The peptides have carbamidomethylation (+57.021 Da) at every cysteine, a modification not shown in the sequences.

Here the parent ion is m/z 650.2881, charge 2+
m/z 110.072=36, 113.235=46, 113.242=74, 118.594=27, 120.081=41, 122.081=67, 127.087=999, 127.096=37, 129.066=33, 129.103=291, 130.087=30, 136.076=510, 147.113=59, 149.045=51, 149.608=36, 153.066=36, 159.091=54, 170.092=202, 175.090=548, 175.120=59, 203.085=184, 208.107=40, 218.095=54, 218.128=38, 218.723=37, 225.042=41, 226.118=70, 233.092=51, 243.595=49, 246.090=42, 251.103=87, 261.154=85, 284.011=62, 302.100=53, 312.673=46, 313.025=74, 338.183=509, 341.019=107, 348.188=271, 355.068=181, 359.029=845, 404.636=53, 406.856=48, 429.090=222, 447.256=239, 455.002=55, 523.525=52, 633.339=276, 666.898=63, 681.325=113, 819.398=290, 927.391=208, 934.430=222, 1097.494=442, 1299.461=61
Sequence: AMYDGEWVSNK - confident
Matched intensity: 42%
Bond coverage: 8 of 10
Measured neutral mass: 1298.562 Da
Fragment matches: y1 = 147.113, y2 = 261.154, y3 = 348.188, y4 = 447.256, y5 = 633.339, y7 = 819.398, y8 = 934.430, y9 = 1097.494, b2 = 203.085, y1-H2O = 129.103, y1-NH3 = 130.087, a2 = 175.090, DGE internal = 302.100, imm(Y) = 136.076, imm(W) = 159.091

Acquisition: Material from Homo sapiens was analysed. Fragmented using HCD.